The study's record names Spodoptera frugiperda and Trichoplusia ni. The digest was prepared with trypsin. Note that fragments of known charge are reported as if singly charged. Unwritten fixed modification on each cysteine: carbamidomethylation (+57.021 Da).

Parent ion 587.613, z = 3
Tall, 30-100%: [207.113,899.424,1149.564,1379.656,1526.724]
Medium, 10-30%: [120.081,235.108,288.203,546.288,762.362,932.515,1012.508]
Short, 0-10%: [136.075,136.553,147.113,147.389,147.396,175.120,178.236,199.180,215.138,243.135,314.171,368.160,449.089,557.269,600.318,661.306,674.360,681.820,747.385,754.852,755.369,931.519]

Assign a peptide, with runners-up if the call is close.
SFFTEHLHTDEEIR [high]

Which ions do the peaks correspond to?
120.081 [immonium F], 175.120 [y1], 207.113 [a2], 215.138 [int(EI-CO)], 235.108 [b2], 243.135 [int(EI)], 288.203 [y2], 368.160 [int(TEH)], 546.288 [y4], 681.820 [y11-NH3 2+], 762.362 [y6], 899.424 [y7], 1012.508 [y8], 1149.564 [y9], 1379.656 [y11], 1526.724 [y12]

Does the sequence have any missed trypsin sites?
The peptide contains none.

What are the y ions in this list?
y1, y2, y4, y6, y7, y8, y9, y11 and y12.

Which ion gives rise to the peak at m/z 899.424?
m/z 899.424 is due to y7, that is, the last 7 residues (HTDEEIR), charge 1+.